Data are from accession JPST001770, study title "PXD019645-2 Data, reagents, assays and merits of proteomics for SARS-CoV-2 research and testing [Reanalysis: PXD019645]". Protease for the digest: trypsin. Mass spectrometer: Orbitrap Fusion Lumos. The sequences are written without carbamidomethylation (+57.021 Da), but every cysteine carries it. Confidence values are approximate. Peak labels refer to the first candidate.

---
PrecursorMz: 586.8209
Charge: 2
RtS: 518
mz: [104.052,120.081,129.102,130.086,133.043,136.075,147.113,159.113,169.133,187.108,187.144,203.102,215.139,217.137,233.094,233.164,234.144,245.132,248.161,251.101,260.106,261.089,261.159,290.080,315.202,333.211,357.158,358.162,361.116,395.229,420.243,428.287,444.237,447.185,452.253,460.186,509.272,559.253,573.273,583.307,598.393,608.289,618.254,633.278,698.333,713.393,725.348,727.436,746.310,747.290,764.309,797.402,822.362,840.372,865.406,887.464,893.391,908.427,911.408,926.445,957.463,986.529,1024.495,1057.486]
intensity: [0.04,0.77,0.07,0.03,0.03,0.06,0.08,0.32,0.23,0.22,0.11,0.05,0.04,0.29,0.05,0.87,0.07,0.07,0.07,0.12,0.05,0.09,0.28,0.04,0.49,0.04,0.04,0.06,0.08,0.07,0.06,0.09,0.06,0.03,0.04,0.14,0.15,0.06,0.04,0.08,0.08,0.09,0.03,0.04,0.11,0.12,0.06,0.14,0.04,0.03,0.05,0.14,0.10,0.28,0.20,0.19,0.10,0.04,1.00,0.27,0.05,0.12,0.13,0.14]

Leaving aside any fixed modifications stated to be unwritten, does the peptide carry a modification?
Modifications to report: none.

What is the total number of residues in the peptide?
It has 11 residues.

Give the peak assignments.
* 147.113 = y1 +K
* 315.202 = y3 +PA
* 428.287 = y4 +I
* 598.393 = y6 +AV
* 727.436 = y7 +E
* 887.464 = y8 +C
* 444.237 = y8²⁺
* 986.529 = y9 +V
* 187.108 = b2 +SV
* 129.102 = y1-H2O
* 130.086 = y1-NH3
* 159.113 = a2
* 361.116 = internal-CEA
* 460.186 = internal-VCEA
* 133.043 = imm(C(cam))

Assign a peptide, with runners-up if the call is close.
1) SVVCEAVIPAK	confident

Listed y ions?
y1, y3, y4, y6, y7, y8 and y9.

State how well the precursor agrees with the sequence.
The theoretical value, m/z 586.8208, yields a relative error of +0.1 ppm.